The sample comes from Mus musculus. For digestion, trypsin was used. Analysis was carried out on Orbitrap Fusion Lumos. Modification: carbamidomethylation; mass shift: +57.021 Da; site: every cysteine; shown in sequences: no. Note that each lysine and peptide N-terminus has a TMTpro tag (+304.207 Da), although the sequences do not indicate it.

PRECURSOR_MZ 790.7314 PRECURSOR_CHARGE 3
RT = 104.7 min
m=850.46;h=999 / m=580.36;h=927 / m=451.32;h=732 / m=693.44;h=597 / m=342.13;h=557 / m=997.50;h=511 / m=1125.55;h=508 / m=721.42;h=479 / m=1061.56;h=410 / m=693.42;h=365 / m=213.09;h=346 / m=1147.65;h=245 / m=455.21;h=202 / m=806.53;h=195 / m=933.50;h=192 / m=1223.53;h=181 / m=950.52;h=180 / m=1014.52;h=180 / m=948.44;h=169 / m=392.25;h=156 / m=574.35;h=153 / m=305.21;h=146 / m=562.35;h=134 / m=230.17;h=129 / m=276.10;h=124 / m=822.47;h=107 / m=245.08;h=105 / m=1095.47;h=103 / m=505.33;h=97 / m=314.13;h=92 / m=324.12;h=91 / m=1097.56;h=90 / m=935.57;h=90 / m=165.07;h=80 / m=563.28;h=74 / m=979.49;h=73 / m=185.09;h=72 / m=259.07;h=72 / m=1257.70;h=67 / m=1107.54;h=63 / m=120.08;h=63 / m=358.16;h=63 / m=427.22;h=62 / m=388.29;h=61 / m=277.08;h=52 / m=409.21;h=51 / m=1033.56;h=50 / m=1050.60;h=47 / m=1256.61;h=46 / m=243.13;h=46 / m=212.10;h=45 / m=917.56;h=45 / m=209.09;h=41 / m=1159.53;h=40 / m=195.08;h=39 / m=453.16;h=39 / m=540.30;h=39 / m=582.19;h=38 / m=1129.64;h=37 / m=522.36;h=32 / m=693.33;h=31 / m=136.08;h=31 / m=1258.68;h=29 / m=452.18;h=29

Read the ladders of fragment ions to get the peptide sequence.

The precursor is at m/z 790.7314, its charge is 3+, and its neutral mass is 2369.172 Da.

y fragments, read from the C-terminus, starting with one water and one proton (19.018):
y1 451.32: +432.30 = K(+304.21)
y2 580.36: +129.04 = E
y3 693.44: +113.08 = L/I
y4 806.53: +113.09 = L/I
y5 935.57: +129.04 = E
y6 1050.60: +115.03 = D
y7 1147.65: +97.05 = P
The whole peptide (MH+) lies 1222.53 above the last y ion, matching a gap of unknown composition

b ions in order from the N-terminus, measured from a proton (1.007):
b1 392.25: +391.24 = S with the terminal +304.21
b2 505.33: +113.08 = L/I
b 948.44: +443.11 = a gap of unknown composition
b 1095.47: +147.03 = M(+15.99)
b 1223.53: +128.06 = Q

Reading, N- to C-terminus: SL<443.11>M(ox)QPDELLEK (unresolved stretches are given as masses). I and L are not distinguished.

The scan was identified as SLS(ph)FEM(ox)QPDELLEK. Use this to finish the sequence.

443.11 Da is S(ph)FE, whose residues add up to 443.109.
Whole peptide: calculated 2369.172 Da, measured 2369.172.

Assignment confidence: 99%
Assigned peaks: 850.46 b5-H3PO4 | 580.36 y2 | 451.32 y1 | 693.44 y3 | 342.13 PDE internal | 997.50 b6-H3PO4 | 1125.55 b7-H3PO4 | 721.42 b4-H3PO4 | 213.09 PD internal | 1147.65 y7 | 455.21 PDEL internal | 806.53 y4 | 1223.53 b7 | 948.44 b5 | 392.25 b1 | 574.35 b3-H3PO4 | 305.21 whole tag | 562.35 y2-H2O | 276.10 M(ox)Q internal | 245.08 DE internal | 1095.47 b6 | 505.33 b2 | 324.12 PDE-H2O internal | 935.57 y5 | 185.09 PD-CO internal | 259.07 EM(ox)-H2O internal | 1257.70 y8-H2O | 120.08 imm(F) | 358.16 DEL internal | 277.08 EM(ox) internal | 1050.60 y6 | 243.13 EL internal | 917.56 y5-H2O | 1159.53 b7-CH4SO | 1129.64 y7-H2O | 1258.68 y8-NH3